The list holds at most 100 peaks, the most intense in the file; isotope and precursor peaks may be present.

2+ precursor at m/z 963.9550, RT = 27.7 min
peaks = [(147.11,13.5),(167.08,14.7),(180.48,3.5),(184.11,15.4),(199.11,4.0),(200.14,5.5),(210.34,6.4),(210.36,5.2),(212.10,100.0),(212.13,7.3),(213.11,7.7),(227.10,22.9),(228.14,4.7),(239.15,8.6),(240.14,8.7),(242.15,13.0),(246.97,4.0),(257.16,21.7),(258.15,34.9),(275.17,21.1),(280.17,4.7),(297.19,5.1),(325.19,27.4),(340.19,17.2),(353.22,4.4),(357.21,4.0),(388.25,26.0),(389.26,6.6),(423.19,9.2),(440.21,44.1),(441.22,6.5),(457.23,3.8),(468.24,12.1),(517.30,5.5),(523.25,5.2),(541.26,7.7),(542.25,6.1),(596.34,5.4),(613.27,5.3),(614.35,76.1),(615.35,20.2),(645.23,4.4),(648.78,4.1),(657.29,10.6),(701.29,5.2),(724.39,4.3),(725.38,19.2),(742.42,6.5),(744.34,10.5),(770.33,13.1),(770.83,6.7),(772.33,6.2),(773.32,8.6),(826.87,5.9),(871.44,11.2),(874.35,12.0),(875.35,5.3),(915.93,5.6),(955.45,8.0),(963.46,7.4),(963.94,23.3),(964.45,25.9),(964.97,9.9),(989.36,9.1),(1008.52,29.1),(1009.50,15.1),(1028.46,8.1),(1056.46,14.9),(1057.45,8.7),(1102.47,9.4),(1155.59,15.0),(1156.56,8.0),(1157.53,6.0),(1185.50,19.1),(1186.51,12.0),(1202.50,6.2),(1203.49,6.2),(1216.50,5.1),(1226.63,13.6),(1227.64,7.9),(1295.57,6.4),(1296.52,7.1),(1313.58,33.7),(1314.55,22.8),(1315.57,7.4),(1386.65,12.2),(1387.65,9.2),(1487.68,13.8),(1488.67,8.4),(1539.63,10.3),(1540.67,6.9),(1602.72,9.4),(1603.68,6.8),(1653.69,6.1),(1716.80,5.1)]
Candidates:
  PNLDTC[Carbamidomethyl]AFHEQPELQK, almost certain, 99%
Chemical formula: C83H127N23O28S | Mass error: +0.7 ppm | Share of listed intensity explained: 69% | Bonds covered: 14 of 15 | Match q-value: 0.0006 | Neutral mass: 1925.895 Da | Termini: one end was not made by the enzyme
Explained peaks:
ion	m/z
y1	147.11
a2	184.11
int PE-CO	199.11
b2	212.10
b2 M+1	213.11
int PE	227.10
int LQ	242.15
y2-H2O	257.16
y2-NH3	258.15
y2	275.17
a3	297.19
b3	325.19
int PEL	340.19
y3	388.25
y3 M+1	389.26
b4-NH3	423.19
b4	440.21
b4 M+1	441.22
y4	517.30
b5-H2O	523.25
b5	541.26
y5-H2O	596.34
y5	614.35
b11-NH3²⁺	648.78
b11²⁺	657.29
b6	701.29
y6-H2O	724.39
y6-NH3	725.38
y6	742.42
y12²⁺	744.34
b13²⁺	770.33
b13²⁺ M+1	770.83
b7	772.33
b14²⁺	826.87
y7	871.44
precursor-NH3²⁺	955.45
y8	1008.52
a9	1028.46
b9	1056.46
b9 M+1	1057.45
y9	1155.59
b10	1185.50
b10 M+1	1186.51
y10	1226.63
b11-NH3	1296.52
b11	1313.58
y11	1386.65
y11 M+1	1387.65
y12	1487.68
b13	1539.63
y13	1602.72

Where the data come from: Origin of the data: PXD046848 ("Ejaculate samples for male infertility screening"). Origin (species): Homo sapiens. Sample details: material: spermatozoa; clinical group: healthy normozoospermic fertile. enzyme=trypsin. The experiment used Q Exactive HF as its mass spectrometer.